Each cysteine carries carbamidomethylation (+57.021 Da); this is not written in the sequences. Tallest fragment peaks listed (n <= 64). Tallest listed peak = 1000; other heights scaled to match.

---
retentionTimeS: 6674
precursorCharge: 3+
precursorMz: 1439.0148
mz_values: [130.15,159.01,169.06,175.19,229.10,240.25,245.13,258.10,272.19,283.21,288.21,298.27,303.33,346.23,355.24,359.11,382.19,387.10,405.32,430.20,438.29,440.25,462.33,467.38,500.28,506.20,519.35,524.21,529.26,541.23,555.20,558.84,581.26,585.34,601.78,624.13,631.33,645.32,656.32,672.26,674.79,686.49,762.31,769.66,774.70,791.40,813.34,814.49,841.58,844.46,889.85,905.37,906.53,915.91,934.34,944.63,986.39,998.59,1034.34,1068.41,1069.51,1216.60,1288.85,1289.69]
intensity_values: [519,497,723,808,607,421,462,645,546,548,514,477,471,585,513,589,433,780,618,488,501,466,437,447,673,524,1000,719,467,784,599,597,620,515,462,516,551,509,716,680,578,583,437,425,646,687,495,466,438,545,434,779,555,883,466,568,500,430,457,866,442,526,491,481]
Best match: ALQWALIEHILGANPAAYMYAMGPGMSEIFYNNGTDEQK [0.60]
Observed mass: 4314.023 Da
Labelled peaks: 159.01 -> immonium W, 519.35 -> y(4), 791.40 -> y(7), 905.37 -> y(8), 906.53 -> y(8) iso1, 1068.41 -> y(9), 1069.51 -> y(9) iso1, 1288.85 -> b(11), 1289.69 -> b(11) iso1

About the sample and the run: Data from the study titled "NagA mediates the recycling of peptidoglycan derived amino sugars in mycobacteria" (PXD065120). The sample derives from Mycolicibacterium smegmatis. Conditions of this sample: material: whole cells; medium: Middlebrook 7H9; time: mid-exponential phase (OD600 0.8); genotype: wild type. Digestion protease: trypsin. The instrument was Orbitrap Fusion. Expect fragment mass errors of up to 0.5 m/z.